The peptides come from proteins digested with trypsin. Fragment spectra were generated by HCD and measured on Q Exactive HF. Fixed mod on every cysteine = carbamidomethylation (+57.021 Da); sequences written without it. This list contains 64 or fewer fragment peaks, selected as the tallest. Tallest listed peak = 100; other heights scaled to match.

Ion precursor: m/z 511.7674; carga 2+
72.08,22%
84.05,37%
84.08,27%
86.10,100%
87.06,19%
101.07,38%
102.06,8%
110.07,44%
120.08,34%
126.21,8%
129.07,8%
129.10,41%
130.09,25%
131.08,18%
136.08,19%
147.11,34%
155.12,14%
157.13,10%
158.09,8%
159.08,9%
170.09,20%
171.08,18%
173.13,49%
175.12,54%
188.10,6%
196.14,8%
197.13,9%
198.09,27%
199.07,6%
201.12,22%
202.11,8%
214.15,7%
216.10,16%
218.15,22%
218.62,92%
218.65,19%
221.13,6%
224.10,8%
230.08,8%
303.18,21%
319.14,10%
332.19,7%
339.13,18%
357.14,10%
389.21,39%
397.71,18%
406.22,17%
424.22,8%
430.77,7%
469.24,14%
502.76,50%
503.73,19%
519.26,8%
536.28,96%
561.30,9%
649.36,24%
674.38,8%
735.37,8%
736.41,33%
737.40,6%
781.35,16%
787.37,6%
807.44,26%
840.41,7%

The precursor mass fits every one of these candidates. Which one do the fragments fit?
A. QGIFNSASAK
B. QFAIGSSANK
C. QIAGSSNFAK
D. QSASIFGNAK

Selected: D, QSASIFGNAK. Matched b and y ions stand at 2 for A, 2 for B, 2 for C and 9 for D.

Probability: 0.99
Matched peaks: Imm-L/I (86.10); y5 (536.28); prec-H2O++ (502.76); y1-H2O (129.10); y4 (389.21); a1 (101.07); Imm-Q-NH3 (84.05); Imm-F (120.08); y1 (147.11); y7 (736.41); b2-H2O (198.09); Imm-K-NH3 (84.08); y8 (807.44); y1-NH3 (130.09); y6 (649.36); y2 (218.15); y2-NH3 (201.12); Imm-N (87.06); int SA-CO (131.08); b2 (216.10); b5-H2O (469.24); b4-NH3 (357.14); int FGN (319.14); int SA (159.08); y5-NH3 (519.26); y3 (332.19); a2 (188.10); b2-NH3 (199.07); b8-H2O (787.37)